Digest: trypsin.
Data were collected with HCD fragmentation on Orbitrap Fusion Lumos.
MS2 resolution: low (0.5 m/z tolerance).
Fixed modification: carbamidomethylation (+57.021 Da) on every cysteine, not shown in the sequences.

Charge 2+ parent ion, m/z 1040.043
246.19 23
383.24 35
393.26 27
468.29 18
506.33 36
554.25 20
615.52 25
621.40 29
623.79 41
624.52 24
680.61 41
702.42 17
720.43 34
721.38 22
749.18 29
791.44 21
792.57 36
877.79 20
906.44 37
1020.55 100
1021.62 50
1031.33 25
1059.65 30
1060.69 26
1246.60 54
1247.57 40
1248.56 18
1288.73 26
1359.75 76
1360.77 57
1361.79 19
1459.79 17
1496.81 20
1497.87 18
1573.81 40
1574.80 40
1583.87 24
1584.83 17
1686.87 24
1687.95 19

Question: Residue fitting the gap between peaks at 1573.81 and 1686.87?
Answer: They sit 113.06 apart, and that matches leucine or isoleucine (L/I) (residue mass 113.08).

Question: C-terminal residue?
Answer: Lysine, K.

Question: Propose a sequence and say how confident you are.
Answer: [-17.0265]-QTIGISHADNPELVDLFVK
How sure: high
Competing matches: none

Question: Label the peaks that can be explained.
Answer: [(246.19, "y2+"), (383.24, "b4+"), (393.26, "y3+"), (468.29, "a5+"), (506.33, "y4+"), (621.40, "y5+"), (623.79, "b12++"), (680.61, "y12++ or b13++"), (702.42, "b7-H2O+ or y6-H2O+"), (720.43, "y6+ or b7+"), (749.18, "y13++"), (791.44, "b8+"), (792.57, "y14++"), (877.79, "y16++"), (906.44, "b9+"), (1020.55, "b10+"), (1021.62, "b10+ isotope"), (1031.33, "precursor-H2O++"), (1059.65, "y9+"), (1246.60, "b12+"), (1247.57, "b12+ isotope"), (1288.73, "y11+"), (1359.75, "y12+"), (1360.77, "y12+ isotope"), (1496.81, "y13+"), (1497.87, "y13+ isotope"), (1573.81, "b15+"), (1574.80, "b15+ isotope"), (1583.87, "y14+"), (1584.83, "y14+ isotope"), (1686.87, "b16+"), (1687.95, "b16+ isotope")]

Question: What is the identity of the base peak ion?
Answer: At m/z 1020.55 the ion is b10+, which denotes the first 10 residues (QTIGISHADN), charge 1+.

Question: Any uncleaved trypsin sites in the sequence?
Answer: Zero missed sites.

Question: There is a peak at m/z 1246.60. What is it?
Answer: The ion b12+ gives the peak at m/z 1246.60; it corresponds to the first 12 residues (QTIGISHADNPE), charge 1+.

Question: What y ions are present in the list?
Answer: y2, y3, y4, y5, y9, y11, y12, y13, y14 and y16.